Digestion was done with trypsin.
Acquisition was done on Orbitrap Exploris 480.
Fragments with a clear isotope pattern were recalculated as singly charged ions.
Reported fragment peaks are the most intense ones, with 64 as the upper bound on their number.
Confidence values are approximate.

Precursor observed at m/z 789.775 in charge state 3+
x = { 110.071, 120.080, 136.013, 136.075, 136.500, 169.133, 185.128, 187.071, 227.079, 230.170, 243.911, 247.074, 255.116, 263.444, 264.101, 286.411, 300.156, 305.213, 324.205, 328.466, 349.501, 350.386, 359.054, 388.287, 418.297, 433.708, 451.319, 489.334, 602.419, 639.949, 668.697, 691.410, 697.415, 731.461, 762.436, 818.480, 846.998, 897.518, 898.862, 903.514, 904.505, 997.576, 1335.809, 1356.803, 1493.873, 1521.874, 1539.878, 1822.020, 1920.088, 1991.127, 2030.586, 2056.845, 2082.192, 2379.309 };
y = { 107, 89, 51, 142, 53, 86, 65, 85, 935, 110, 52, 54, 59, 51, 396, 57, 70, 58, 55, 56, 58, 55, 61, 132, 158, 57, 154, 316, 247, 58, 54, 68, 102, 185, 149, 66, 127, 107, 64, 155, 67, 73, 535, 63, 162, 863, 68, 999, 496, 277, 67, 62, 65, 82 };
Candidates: {"(tmtpro)-LALEGDK(tmtpro)GELGEVAIMN": "99%"}
Mods: a TMTpro tag on the N-terminus and a TMTpro tag on K7
Chemical formula: C91[13C]14H177N21[15N]4O33S
Intensity explained: 46%
Measured neutral mass: 2366.303 Da
Specificity: one end was not made by the enzyme
Order not fixed by the main ion series: G5-D6, G8-E9, L10-V13, M16-N17
Fragment annotation: 264.10 = y2; 418.30 = b1; 489.33 = b2; 602.42 = b3; 731.46 = b4; 903.51 = b6; 1335.81 = b7; 1521.87 = b9; 1920.09 = b13; 1991.13 = b14; 247.07 = y2-17; 1493.87 = a9; 185.13 = internal AL; 187.07 = internal EG; 300.16 = internal LEG; 305.21 = tag ion